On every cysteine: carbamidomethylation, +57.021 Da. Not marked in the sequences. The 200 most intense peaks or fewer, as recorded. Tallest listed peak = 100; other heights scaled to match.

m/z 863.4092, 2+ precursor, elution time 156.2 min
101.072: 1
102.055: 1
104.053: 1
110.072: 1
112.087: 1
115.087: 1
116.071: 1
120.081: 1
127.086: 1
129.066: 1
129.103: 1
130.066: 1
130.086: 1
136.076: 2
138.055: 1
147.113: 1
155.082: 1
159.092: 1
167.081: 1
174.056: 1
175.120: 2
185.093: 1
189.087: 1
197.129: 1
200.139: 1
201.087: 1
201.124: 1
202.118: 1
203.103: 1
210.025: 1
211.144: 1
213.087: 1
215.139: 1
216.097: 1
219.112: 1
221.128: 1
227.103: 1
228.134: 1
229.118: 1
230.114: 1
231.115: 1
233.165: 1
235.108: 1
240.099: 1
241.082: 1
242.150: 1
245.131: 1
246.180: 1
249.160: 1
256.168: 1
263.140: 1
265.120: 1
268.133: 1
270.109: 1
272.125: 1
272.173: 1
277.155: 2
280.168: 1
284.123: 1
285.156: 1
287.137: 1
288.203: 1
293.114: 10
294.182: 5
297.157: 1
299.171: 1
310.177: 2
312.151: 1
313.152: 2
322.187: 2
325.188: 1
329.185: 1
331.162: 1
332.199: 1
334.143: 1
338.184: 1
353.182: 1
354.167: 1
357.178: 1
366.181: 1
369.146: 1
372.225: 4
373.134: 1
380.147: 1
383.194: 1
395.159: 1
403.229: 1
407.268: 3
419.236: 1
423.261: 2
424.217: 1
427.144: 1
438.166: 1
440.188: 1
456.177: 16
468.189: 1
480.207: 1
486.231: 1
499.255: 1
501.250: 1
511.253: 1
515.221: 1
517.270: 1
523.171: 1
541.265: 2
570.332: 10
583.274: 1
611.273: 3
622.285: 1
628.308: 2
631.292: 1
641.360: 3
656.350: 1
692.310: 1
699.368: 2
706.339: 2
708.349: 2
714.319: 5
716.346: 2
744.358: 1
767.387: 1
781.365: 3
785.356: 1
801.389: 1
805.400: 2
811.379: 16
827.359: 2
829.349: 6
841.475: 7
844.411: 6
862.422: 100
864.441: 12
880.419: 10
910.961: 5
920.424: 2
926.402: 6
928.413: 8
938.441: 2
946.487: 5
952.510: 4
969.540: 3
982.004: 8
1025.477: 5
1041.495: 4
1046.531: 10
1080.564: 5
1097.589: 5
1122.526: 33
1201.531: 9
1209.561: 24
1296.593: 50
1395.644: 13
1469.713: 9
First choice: TTQVSSPVDYFYYR (almost certain, 99%)
Chemical formula: C80H112N18O25; Calculated monoisotopic mass: 1724.8046 Da; Precursor mass error: -0.4 ppm; Backbone bonds with an ion: 11 of 13; Taxon: Toxoplasma gondii; Measured neutral mass: 1724.804 Da; Order taken from the database: Y10-F11
Assignments:
ion	m/z
immonium Q	101.072
immonium R-NH3	112.087
immonium F	120.081
immonium Y	136.076
y1	175.120
b2-H2O	185.093
int(PV)	197.129
int(QV-CO)	200.139
int(TQ-CO)	202.118
b2	203.103
int(QV)	228.134
int(TQ)	230.114
int(SSP)	272.125
b3-H2O	313.152
int(TQV)	329.185
b3	331.162
y2	338.184
b5-H2O	499.255
y3	501.250
b5	517.270
int(PVDYF)	622.285
y4-NH3	631.292
int(PVDYFY)	785.356
y5	811.379
y6	926.402
y7	1025.477
y8	1122.526
y9	1209.561
y10	1296.593
Probably co-isolated: AAINEEQQSLAFLYK (2+, m/z 862.95): y1 147.113, b3 256.168, y2 310.177, y3 423.261, y4 570.332, y8 969.540

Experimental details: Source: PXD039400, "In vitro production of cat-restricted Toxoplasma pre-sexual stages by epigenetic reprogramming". The study covers Homo sapiens and Toxoplasma gondii RH. The sample: strain: RH AP2XII-1 mAID / AP2XI-2 mAID; material: infected human foreskin fibroblast cells; genotype: AP2XII-1 and AP2XI-2 conditional double knockdown (auxin-inducible degron); treatment: indole-3-acetic acid (AP2 depletion); time: 48 h; medium: DMEM with 10% fetal bovine serum. Peptides were produced with trypsin as the protease. For these measurements the instrument was Q Exactive HF.